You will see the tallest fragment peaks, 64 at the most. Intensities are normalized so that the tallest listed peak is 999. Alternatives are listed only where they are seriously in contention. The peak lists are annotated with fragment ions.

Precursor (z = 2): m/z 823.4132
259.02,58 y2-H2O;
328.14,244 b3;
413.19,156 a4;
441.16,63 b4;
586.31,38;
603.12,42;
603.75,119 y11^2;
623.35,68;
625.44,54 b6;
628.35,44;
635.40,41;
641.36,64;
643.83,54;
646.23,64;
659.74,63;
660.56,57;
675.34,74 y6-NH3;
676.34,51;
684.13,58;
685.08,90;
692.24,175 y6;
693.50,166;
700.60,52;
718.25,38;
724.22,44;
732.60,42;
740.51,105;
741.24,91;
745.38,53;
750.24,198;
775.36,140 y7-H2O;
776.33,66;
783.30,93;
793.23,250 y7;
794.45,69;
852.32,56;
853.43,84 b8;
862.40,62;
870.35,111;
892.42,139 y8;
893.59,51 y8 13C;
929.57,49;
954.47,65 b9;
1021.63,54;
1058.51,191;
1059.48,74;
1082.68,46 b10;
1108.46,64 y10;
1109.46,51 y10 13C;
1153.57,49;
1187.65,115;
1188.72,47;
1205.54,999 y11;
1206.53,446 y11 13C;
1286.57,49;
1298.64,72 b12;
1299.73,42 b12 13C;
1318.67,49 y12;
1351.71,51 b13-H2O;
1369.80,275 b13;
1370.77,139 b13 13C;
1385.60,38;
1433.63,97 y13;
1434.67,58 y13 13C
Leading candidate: IVDLPSEVTKDTAEE
Certainty: 0.99
Molecular formula: C70H116N16O29
Monoisotopic mass: 1644.8094 Da
Matched intensity: 61%
Source protein: MICOS complex subunit mic60 (mic60, O59725)
Protein positions: 170-184
Taxon: Schizosaccharomyces pombe
Order taken from the database: I1-V2, D11-T12

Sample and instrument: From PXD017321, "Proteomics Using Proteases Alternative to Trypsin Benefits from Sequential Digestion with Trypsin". The sample under study is from Schizosaccharomyces pombe OY26. Sample details: strain: oy26; material: whole cell lysate; extract: in-gel digest with GluC. The peptides result from digestion with Glu-C. The instrument was LTQ Orbitrap Elite, and the fragmentation method was CID. MS2 resolution: low (0.5 m/z tolerance).